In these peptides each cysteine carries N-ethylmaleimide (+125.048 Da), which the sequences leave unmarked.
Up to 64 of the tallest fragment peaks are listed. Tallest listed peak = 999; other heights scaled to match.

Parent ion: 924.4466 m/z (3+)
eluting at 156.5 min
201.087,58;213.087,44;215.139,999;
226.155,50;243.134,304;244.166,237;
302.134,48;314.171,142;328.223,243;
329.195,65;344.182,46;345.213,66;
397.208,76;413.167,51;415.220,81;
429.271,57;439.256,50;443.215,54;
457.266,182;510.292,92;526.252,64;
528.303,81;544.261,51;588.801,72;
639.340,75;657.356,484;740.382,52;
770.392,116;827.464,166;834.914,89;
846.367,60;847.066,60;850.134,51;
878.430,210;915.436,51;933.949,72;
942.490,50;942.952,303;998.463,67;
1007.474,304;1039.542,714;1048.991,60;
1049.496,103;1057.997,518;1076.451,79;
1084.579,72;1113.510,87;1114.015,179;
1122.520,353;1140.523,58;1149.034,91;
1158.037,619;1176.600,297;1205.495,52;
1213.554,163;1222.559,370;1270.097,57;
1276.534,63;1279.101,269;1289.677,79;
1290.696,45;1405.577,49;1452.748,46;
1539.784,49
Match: TLLEAETEESESYIHPDGIPTNTPK (0.99)
PTMs: none | Chemical formula: C120H187N29O46 | Bond coverage: 18 of 24 | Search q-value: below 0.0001 | Residues the ladder does not order: T1-L2, E6-T7, G18-I19, P20-N22, P24-K25
Explained peaks:
  201.09 int(EA)
  213.09 int(PD)
  215.14 b2+
  226.16 y2-H2O+
  243.13 int(LE)
  244.17 y2+
  302.13 int(AET)
  314.17 int(LEA)
  328.22 b3+
  345.21 y3+
  429.27 a4+
  439.26 b4-H2O+
  443.22 int(LEAE)
  457.27 b4+
  510.29 b5-H2O+
  528.30 b5+
  588.80 y11++
  639.34 b6-H2O+
  740.38 b7-H2O+
  770.39 y14++
  827.46 y8+
  834.91 y15++
  878.43 y16++
  933.95 y17-H2O++
  942.49 y9+
  942.95 y17++
  998.46 b9-H2O+
  1007.47 y18++
  1039.54 y10+
  1048.99 b19-H2O++
  1049.50 b19-H2O++ isotope
  1058.00 b19++
  1113.51 y20-H2O++
  1114.02 y20-NH3++
  1122.52 y20++
  1149.03 y21-H2O++
  1158.04 y21++
  1176.60 y11+
  1213.55 y22-H2O++
  1222.56 y22++
  1270.10 y23-H2O++
  1279.10 y23++
  1289.68 y12+
  1452.75 y13+
  1539.78 y14+

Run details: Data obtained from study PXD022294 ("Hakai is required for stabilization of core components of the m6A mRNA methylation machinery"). Organism(s): Drosophila melanogaster. Sample conditions: strain: S2R+; material: cells; genotype: control knockdown (lacZ dsRNA). The digest was prepared with trypsin. The spectra come from Q Exactive Plus, and fragmentation was by HCD.